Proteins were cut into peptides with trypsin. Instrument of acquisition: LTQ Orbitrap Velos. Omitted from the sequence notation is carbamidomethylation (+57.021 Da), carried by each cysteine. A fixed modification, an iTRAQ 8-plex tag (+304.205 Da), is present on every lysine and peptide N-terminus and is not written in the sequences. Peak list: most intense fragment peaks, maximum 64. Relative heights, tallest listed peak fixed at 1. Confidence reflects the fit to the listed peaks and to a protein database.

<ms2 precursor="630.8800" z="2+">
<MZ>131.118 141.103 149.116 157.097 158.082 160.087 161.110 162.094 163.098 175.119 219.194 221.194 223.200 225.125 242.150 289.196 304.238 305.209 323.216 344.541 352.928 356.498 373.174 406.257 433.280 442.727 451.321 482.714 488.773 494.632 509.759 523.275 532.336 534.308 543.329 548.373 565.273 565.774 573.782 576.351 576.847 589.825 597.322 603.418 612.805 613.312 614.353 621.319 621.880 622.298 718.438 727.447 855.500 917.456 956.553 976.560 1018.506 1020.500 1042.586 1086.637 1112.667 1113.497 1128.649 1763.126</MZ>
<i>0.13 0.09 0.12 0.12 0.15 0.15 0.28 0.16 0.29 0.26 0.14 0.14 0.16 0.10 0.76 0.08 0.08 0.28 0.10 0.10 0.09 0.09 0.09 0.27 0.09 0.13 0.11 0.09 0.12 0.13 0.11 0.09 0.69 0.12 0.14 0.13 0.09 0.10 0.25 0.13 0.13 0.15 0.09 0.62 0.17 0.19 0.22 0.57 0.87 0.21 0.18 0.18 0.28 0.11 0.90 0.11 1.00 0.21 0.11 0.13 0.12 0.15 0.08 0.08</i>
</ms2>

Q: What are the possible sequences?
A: {"TQLAPSIAR": "confident"}

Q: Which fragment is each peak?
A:
621.880 precursor-18^2
855.500 y8
305.209 cleaved tag
406.257 b1
175.119 y1
614.353 y6
727.447 y7
718.438 b4
543.329 y5
1086.637 b8

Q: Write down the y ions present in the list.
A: y1, y5, y6, y7 and y8.